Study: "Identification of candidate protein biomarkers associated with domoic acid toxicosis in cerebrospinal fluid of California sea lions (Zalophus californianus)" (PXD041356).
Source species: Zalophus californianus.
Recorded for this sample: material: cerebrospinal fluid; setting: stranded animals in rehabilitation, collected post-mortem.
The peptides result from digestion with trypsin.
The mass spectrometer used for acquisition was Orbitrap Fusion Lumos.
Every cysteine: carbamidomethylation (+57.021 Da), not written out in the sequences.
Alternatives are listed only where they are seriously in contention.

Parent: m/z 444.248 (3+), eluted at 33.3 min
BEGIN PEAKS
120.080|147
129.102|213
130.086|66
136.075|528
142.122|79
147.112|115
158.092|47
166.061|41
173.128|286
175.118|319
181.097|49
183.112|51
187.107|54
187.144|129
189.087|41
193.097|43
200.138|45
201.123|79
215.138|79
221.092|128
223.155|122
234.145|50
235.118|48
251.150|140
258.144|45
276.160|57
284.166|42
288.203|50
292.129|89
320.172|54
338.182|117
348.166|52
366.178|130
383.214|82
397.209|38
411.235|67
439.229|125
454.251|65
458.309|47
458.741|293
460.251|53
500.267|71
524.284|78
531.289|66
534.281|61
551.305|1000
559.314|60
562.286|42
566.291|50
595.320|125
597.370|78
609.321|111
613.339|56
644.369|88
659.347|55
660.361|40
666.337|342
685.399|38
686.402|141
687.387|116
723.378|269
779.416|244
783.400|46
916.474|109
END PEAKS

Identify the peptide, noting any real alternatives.
ITSIHIDPAAHR
Confidence: 99%

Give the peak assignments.
y5: 551.305
y6: 666.337
y1: 175.118
y8^2+: 458.741
y7: 779.416
int. HID: 366.178
a2: 187.144
int. TSIH: 439.229
int. SIH: 338.182
y11^2+: 609.321
y8: 916.474
y3: 383.214
b2: 215.138
y4: 454.251
y5-17: 534.281
y5^2+: 276.160
int. SIH-18: 320.172
y1-17: 158.092
int. IDPA: 397.209
Apparently also in the isolation window: YGAATFTR, charge 2, m/z 443.73; its peaks: b2 221.092, b3 292.129, y4 524.284, y5 595.320, y7 723.378